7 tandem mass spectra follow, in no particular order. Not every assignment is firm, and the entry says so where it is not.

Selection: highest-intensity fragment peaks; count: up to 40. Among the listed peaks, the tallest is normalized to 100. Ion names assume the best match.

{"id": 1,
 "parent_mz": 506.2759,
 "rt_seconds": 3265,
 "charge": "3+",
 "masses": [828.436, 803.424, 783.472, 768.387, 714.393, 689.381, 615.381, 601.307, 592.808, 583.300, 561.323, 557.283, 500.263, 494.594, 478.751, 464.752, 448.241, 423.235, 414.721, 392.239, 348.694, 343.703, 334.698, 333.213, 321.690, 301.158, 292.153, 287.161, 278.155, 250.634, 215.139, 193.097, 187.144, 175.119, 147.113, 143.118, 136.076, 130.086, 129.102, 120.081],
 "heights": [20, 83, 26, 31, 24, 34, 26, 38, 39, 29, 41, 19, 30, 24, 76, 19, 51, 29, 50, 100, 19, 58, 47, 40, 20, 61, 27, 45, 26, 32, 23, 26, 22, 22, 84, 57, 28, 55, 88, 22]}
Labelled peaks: 129.102 is y1-18, 130.086 is y1-17, 136.076 is imm(Y), 147.113 is y1, 187.144 is internal-TL-28, 193.097 is a2, 215.139 is internal-TL, 250.634 is b4^2+, 292.153 is b5-18^2+, 301.158 is b5^2+, 333.213 is y3, 348.694 is b6-18^2+, 414.721 is b7^2+, 448.241 is y4, 478.751 is b8^2+, 500.263 is b4, 561.323 is y5, 583.300 is b5-18, 592.808 is b10^2+, 601.307 is b5, 689.381 is y6, 714.393 is b6, 803.424 is y7, 828.436 is b7
Best match: GYK[+14.0157]HTLNQIDSVK
Certainty: 85%
Not ruled out: none of these [15%]
Molecular formula: C67H109N19O21 | Monoisotopic mass: 1515.8045 Da | Organism: Bos taurus

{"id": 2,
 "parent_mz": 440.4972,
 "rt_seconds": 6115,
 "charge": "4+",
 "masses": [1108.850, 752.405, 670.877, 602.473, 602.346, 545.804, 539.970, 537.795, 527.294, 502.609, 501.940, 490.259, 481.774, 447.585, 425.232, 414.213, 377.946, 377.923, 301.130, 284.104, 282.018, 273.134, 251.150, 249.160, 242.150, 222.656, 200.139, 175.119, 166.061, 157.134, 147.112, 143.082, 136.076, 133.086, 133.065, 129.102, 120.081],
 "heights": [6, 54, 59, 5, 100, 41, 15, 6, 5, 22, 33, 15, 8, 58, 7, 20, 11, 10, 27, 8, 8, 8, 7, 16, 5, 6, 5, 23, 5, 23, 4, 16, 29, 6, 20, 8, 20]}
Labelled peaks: 120.081 is imm(F), 136.076 is imm(Y), 143.082 is b2, 175.119 is y1, 222.656 is y3^2+, 242.150 is internal-LQ, 251.150 is internal-HL, 273.134 is internal-YH-28, 301.130 is internal-YH, 414.213 is internal-IYH, 425.232 is y6^2+, 447.585 is y10^3+, 481.774 is y7^2+, 501.940 is y11^3+, 527.294 is internal-IYHL, 545.804 is y8^2+, 602.346 is y9^2+, 670.877 is y10^2+, 752.405 is y11^2+
Best match: AAIYHLQLFEELRR
Certainty: 99%
Molecular formula: C81H127N23O21 | Monoisotopic mass: 1757.9577 Da | Organism: Homo sapiens | Termini: one end was not made by the enzyme

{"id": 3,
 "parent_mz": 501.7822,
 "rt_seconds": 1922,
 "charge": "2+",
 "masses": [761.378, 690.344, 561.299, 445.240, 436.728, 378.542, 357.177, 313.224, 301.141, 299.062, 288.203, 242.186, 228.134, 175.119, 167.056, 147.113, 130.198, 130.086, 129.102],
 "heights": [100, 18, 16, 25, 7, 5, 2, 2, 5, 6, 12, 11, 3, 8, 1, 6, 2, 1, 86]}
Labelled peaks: 175.119 is y1, 242.186 is b2, 288.203 is y2, 313.224 is b3, 436.728 is y8-17^2+, 445.240 is y8^2+, 561.299 is y5, 690.344 is y6, 761.378 is y7
Best match: LKAEGSEIR
Certainty: 90%
Molecular formula: C42H75N13O15 | Monoisotopic mass: 1001.5506 Da

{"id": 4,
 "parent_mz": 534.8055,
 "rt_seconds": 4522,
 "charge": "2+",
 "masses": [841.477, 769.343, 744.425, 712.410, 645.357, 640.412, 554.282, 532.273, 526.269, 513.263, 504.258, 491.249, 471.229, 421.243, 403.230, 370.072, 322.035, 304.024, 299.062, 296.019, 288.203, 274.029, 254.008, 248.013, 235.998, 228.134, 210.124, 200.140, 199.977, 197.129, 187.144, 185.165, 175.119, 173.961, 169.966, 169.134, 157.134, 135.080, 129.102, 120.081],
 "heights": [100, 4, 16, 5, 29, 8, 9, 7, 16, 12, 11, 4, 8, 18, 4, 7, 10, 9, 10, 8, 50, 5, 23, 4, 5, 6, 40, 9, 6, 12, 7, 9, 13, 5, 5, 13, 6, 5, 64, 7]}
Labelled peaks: 169.134 is internal-PV-28, 175.119 is y1, 197.129 is internal-PV, 200.140 is a2, 210.124 is b2-18, 228.134 is b2, 288.203 is y2, 403.230 is y3, 421.243 is y7^2+, 532.273 is y4, 554.282 is internal-PVLED, 645.357 is y5, 744.425 is y6, 841.477 is y7
Best match: AK[+27.9949]PVLEDLR
Certainty: 65%
Not ruled out: [+27.9949]-AKPVLEDLR [20%]
Organism: Bos taurus

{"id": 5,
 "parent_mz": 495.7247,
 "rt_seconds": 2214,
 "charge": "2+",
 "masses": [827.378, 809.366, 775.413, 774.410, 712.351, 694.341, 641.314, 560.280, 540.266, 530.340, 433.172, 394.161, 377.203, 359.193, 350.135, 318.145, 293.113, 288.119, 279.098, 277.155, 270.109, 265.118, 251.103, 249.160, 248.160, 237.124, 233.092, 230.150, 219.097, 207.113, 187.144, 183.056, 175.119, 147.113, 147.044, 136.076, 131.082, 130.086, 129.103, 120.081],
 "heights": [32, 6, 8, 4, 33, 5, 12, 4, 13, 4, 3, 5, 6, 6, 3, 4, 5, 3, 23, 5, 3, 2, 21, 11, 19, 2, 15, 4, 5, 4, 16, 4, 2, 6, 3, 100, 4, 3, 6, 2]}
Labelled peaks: 129.103 is y1-18, 130.086 is y1-17, 136.076 is imm(Y), 147.113 is y1, 230.150 is y2-18, 237.124 is internal-TY-28, 248.160 is y2, 251.103 is a2, 265.118 is internal-TY, 270.109 is internal-DAT-18, 279.098 is b2, 288.119 is internal-DAT, 293.113 is internal-YE, 350.135 is b3, 359.193 is y3-18, 377.203 is y3, 394.161 is internal-TYE, 433.172 is b4-18, 540.266 is y4, 641.314 is y5, 694.341 is y6-18, 712.351 is y6, 809.366 is y7-18, 827.378 is y7
Best match: YDATYETK
Certainty: 99%
Molecular formula: C44H63N9O17 | Monoisotopic mass: 989.4342 Da | Termini: one end was not made by the enzyme

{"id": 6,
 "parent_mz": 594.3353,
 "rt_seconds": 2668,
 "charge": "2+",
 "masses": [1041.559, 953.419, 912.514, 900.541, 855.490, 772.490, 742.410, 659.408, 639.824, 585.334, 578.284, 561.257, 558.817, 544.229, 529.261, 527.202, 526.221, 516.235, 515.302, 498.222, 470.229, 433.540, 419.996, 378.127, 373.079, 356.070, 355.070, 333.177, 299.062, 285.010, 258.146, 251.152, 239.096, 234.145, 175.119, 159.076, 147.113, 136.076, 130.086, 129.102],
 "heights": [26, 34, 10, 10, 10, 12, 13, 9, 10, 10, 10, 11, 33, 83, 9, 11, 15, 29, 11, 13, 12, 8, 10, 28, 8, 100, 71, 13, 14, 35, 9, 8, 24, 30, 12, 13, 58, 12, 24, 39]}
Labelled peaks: 129.102 is y1-18, 130.086 is y1-17, 147.113 is y1, 159.076 is b2, 258.146 is y2-18, 333.177 is y3, 515.302 is y9^2+, 529.261 is b5, 558.817 is y10^2+, 585.334 is precursor-18^2+, 659.408 is y6, 742.410 is b7, 772.490 is y7, 855.490 is b8, 900.541 is y8, 912.514 is b9, 1041.559 is b10
Best match: ASEQLK[+14.0157]ALGEK
Certainty: 90%
Molecular formula: C51H90N14O18 | Monoisotopic mass: 1186.6558 Da | Organism: Bos taurus

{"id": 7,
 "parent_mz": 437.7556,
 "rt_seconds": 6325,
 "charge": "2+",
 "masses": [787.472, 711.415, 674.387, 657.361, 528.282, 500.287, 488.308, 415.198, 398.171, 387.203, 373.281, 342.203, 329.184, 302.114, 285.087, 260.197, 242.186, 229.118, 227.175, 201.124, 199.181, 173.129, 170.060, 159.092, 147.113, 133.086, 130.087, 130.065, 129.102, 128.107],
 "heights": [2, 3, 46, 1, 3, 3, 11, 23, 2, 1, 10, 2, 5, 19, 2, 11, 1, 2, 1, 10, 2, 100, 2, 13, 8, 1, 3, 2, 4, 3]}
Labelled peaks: 129.102 is y1-18, 130.087 is y1-17, 147.113 is y1, 159.092 is imm(W), 173.129 is a2, 199.181 is internal-LL-28, 201.124 is b2, 227.175 is internal-LL, 229.118 is internal-DL, 242.186 is y2-18, 260.197 is y2, 302.114 is internal-WD, 329.184 is y5-17^2+, 342.203 is internal-DLL, 373.281 is y3, 387.203 is b3, 415.198 is internal-IWD, 488.308 is y4, 528.282 is internal-IWDL, 657.361 is y5-17, 674.387 is y5, 787.472 is y6
Best match: SIWDLLK
Certainty: 99%
Molecular formula: C42H67N9O11 | Monoisotopic mass: 873.4960 Da | Organism: Homo sapiens | Termini: one end was not made by the enzyme

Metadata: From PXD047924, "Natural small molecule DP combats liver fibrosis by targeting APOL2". The sample was taken from Homo sapiens. The sample: strain: LX-2; material: hepatic stellate cell lysate (in vitro labeling); comparison: 20 µM DP-PT probe versus 20 µM DP-PT probe plus 100 µM DP. The peptides come from proteins digested with trypsin. Fragmentation was carried out by HCD, with Q Exactive as the instrument.